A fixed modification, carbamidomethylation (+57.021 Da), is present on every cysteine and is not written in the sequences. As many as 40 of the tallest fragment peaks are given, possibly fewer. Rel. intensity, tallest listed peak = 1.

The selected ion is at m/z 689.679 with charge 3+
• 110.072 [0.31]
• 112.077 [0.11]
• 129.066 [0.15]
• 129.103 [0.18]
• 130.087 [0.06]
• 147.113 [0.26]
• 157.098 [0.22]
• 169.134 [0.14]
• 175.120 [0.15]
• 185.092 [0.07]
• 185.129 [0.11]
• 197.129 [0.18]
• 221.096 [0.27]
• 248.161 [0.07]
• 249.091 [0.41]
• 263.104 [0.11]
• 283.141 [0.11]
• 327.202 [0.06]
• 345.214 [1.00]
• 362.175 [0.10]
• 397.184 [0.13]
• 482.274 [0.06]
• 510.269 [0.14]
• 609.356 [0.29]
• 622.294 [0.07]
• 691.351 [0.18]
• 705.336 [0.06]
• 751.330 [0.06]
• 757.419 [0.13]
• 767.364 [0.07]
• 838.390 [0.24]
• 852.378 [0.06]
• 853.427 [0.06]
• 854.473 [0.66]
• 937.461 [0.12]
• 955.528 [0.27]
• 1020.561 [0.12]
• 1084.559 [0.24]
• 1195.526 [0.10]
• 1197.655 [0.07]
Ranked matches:
  M(+15.99)TLDQQHIETPGQNIPTK: confident
PTMs: oxidation on M1
Explained intensity: 66%
Backbone bonds with an ion: 10 of 17
Source protein: Glutamine and serine-rich protein 1 (QSER1, Q2KHR3)
Location: 940-957
Taxon: Homo sapiens
Fragment assignments: Imm-H at 110.07, y1-H2O at 129.10, y1-NH3 at 130.09, y1 at 147.11, b2-CH4SO at 185.09, a2 at 221.10, y2 at 248.16, b2 at 249.09, int(PGQ) at 283.14, y3-H2O at 327.20, y3 at 345.21, b3 at 362.18, int(PGQN) at 397.18, int(PGQNI) at 510.27, y7 at 757.42, b7-H2O at 852.38, y15^2 at 853.43, y8 at 854.47, y9 at 955.53, y10 at 1084.56, b10-H2O at 1195.53, y11 at 1197.66

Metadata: Biological source: Homo sapiens. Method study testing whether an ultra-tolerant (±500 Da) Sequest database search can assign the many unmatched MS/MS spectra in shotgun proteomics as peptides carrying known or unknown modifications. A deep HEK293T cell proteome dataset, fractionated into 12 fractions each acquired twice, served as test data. Experimental condition: strain: HEK293T; material: cells; method: Q Exactive, data-dependent MS/MS. The proteins underwent trypsin digestion. Fragmentation | HCD.